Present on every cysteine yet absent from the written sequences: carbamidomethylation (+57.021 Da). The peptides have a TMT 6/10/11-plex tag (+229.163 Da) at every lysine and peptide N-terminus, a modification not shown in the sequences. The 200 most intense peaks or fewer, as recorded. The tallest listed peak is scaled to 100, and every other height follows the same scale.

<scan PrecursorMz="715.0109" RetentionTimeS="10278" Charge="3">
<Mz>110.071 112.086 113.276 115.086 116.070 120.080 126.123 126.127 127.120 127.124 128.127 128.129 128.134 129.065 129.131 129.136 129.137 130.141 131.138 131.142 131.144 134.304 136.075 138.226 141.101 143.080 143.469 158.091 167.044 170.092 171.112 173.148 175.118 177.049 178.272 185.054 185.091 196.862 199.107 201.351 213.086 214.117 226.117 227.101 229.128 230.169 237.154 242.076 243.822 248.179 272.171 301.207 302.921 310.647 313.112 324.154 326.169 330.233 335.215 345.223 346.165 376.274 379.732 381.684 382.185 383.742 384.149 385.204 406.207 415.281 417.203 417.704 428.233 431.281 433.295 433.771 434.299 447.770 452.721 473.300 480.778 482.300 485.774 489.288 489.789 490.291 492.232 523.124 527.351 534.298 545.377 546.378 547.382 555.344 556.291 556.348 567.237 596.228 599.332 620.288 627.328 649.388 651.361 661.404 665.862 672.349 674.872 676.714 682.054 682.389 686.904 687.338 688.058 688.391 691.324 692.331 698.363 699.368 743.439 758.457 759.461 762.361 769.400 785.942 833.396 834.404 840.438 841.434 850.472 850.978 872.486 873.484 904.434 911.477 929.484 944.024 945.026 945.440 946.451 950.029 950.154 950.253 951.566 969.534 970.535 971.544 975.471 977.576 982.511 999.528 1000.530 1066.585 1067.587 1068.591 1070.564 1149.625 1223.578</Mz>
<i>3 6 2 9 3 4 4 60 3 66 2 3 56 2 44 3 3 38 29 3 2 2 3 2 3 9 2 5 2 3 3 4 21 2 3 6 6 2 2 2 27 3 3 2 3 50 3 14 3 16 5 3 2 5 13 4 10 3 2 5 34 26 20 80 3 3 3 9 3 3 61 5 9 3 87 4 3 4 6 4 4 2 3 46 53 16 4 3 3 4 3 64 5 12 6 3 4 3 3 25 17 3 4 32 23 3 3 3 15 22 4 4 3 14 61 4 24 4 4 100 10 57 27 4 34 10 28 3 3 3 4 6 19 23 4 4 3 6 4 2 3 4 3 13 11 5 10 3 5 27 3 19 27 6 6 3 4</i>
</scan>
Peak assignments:
- 758.457: y5
- 433.295: y2
- 127.124: tag reporter
- 546.378: y3
- 691.324: b5
- 126.127: tag reporter
- 762.361: b6
- 128.134: tag reporter
- 230.169: intact tag
- 129.131: tag reporter
- 130.141: tag reporter
- 833.396: b7
- 661.404: y4
- 131.138: tag reporter
- 840.438: b8-CH4SO
- 999.528: y8-H3PO4
- 769.400: b7-CH4SO
- 376.274: y1
- 620.288: b4
- 698.363: b6-CH4SO
- 911.477: b9-CH4SO
- 379.732: y5^2
- 904.434: b8
- 627.328: b5-CH4SO
- 834.404: b7 13C
- 759.461: y5 13C
- 975.471: b9
- 326.169: internal-PDL
- 428.233: b2-CH4SO
- 1070.564: y9-H3PO4
- 873.484: y6
- 556.291: b4-CH4SO
- 982.511: b10-CH4SO
- 547.382: y3 13C
- 492.232: b2
- 699.368: b6-CH4SO 13C
- 692.331: b5 13C
- 126.123: tag reporter
- 214.117: internal-AAA
- 127.120: tag reporter
- 129.136: tag reporter
- 129.137: tag reporter
- 131.142: tag reporter
- 434.299: y2 13C
- 841.434: b8-CH4SO 13C
- 1000.530: y8-H3PO4 13C
- 128.129: tag reporter
- 415.281: y2-H2O
- 131.144: tag reporter
- 128.127: tag reporter
Peptide call: M[Oxidation]DGAAAAAAAGS[Phospho]DPDLGK (high)
Modified residues: oxidation on M1 and phosphorylation on S12 | Calculated mass: 2142.0070 Da | Mass error: +1.8 ppm | Share of listed intensity explained: 57% | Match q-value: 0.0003 | Protein: Flagellar associated protein (CHLRE_14g614850v5, A0A2K3CXH6) | Residues: 729-746 | Species: Chlamydomonas reinhardtii | Neutral mass: 2142.011 Da | Order taken from the database: M1-D2, G3-A4, A10-S12

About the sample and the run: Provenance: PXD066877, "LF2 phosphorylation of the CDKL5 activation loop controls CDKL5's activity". The specimen is from Chlamydomonas reinhardtii. Proteins were proteolysed with trypsin. Fragmentation technique: HCD.